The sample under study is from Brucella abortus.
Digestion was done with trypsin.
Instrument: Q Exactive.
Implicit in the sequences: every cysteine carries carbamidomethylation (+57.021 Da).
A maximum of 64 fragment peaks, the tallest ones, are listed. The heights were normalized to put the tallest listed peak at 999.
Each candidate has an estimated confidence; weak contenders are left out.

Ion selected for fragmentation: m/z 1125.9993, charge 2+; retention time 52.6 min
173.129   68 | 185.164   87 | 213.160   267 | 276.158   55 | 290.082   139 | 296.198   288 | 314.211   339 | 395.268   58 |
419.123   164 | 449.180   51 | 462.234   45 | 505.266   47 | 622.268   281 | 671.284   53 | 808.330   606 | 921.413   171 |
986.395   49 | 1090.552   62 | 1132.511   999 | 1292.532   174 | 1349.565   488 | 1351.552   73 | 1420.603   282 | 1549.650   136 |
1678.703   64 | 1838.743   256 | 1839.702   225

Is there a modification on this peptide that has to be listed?
No reportable modification.

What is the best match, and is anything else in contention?
LVTVCEEAGCPNIGECWEK
Estimated confidence: almost certain, 99%

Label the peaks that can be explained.
a(2) 185.164, b(2) 213.160, y(2) 276.158, int. CE 290.082, b(3)-H2O 296.198, b(3) 314.211, b(4)-H2O 395.268, int. CEE 419.123, y(3) 462.234, y(4) 622.268, int. PNIGEC 671.284, y(6) 808.330, y(7) 921.413, y(9) 1132.511, y(10) 1292.532, y(11) 1349.565, y(12) 1420.603, y(13) 1549.650, y(14) 1678.703, y(15) 1838.743

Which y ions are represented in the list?
y2, y3, y4, y6, y7, y9, y10, y11, y12, y13, y14 and y15.

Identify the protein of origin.
Lipoyl synthase (lipA, Q57D15), residues 56 to 74.